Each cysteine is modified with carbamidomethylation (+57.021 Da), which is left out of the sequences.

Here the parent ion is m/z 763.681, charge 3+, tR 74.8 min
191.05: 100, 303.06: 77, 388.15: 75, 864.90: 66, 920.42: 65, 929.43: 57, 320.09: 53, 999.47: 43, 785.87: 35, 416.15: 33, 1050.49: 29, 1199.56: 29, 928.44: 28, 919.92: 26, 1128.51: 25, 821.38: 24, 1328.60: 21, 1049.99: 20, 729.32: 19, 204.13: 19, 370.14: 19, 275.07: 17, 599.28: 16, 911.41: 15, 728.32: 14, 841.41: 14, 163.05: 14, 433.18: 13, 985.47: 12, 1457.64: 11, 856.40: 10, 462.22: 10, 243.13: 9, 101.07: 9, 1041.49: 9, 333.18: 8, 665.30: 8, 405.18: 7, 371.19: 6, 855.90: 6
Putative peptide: [+43.0058]-M[+15.9949]ELQSALEEAEASLEHEEGK
Conf.: 99%
Calculated monoisotopic mass: 2288.0114 Da; Share of listed intensity explained: 73%; Bonds covered: 18 of 19; Source protein: Myosin-7 (MYH7, P12883); Precursor neutral mass: 2288.021 Da; Order not fixed by the main ion series: G19-K20
Fragment ions: imm. Q 101.07; a1 163.05; b1 191.05; y2 204.13; EL internal 243.13; b2 320.09; y3 333.18; ELQ internal 371.19; a3 405.18; b3 433.18; y4 462.22; y5 599.28; y6 728.32; y13^2 729.32; y14^2 785.87; y15^2 821.38; y7 841.41; y16-H2O^2 855.90; y16-H2O^2 isotope 856.40; y16^2 864.90; y8-NH3 911.41; y17-H2O^2 919.92; y17-NH3^2 920.42; y8 928.44; y18^2 985.47; y9 999.47; y19-NH3^2 1041.49; y19^2 1049.99; y19^2 isotope 1050.49; y10 1128.51; y11 1199.56; y12 1328.60; y13 1457.64

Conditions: The sample was taken from Homo sapiens. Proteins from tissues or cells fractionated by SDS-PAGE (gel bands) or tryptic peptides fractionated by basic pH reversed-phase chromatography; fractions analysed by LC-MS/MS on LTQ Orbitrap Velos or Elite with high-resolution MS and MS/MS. Experimental condition: clinical group: histologically normal; time: adult; material: esophagus; extract: basic reversed-phase peptide fractionation; method: basic reversed-phase fractionation, LTQ Orbitrap Velos; fraction: 23. Digestion of the proteins employed trypsin. Fragmentation mode: HCD.